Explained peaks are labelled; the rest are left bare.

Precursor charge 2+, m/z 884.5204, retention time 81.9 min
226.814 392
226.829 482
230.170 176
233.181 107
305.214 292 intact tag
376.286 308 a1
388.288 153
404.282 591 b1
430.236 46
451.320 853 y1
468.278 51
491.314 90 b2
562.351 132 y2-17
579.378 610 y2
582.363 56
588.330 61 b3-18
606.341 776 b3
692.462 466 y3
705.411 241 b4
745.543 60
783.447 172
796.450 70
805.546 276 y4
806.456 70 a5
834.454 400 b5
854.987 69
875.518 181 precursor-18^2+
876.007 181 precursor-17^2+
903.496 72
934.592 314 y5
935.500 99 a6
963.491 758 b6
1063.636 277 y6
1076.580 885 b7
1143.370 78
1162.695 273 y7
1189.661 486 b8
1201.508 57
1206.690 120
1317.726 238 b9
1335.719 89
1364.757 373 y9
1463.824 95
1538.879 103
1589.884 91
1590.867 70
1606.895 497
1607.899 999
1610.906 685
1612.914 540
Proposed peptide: (+304.21)-VSDVEELLQK(+304.21) (99%)
PTMs: a TMTpro tag on the N-terminus and a TMTpro tag on K10
Theoretical neutral mass: 1767.0275 Da
Precursor mass error: -0.7 ppm
Share of listed intensity explained: 63%
Bond coverage: 9 of 9
Taxon: Bdellovibrio bacteriovorus
Precursor neutral mass: 1767.026 Da
Residues the ladder does not order: none

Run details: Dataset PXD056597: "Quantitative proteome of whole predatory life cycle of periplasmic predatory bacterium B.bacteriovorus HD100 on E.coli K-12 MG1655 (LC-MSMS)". Source organism: Bdellovibrio bacteriovorus HD100. Experimental condition: strain: HD100 and K-12 MG1655; material: cell pellet; genotype: wild type; medium: Ca/HEPES buffer. Proteolytic enzyme: trypsin. Analysis was carried out on Orbitrap Fusion Lumos.